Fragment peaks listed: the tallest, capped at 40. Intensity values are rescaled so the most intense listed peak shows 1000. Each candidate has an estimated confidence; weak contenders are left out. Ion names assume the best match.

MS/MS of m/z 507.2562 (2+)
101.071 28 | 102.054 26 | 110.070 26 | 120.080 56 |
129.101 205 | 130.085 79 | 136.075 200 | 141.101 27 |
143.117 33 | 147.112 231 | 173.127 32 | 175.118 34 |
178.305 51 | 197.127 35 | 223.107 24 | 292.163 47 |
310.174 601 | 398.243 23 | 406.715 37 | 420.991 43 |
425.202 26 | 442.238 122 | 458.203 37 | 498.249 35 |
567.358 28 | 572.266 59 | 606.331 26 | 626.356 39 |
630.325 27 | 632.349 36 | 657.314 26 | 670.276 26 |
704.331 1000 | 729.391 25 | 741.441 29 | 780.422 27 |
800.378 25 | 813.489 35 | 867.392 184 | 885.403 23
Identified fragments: y(1) = 147.112, y(2) = 310.174, y(3) = 425.202, y(4) = 572.266, y(6) = 800.378, b(3) = 442.238, b(5) = 704.331, b(6) = 867.392, y(1)-H2O = 129.101, y(1)-NH3 = 130.085, y(2)-H2O = 292.163, precursor-H2O²⁺ = 498.249, imm. F = 120.080, imm. Y = 136.075
Best candidate: [Carbamidomethyl]-RLDFDYK
Assignment confidence: 85%
Alternative assignments: something unlisted, 15%
PTMs: carbamidomethylation on the N-terminus
Elemental formula: C46H68N12O14
Mass error: +0.1 ppm
Matched intensity: 78%
Neutral mass: 1012.498 Da
Residues the ladder does not order: L2-D3

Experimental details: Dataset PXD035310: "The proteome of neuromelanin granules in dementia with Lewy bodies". The analysed material came from Homo sapiens. Enzymatic digestion was performed using trypsin. Fragment spectra were generated by HCD and measured on Orbitrap Fusion Lumos.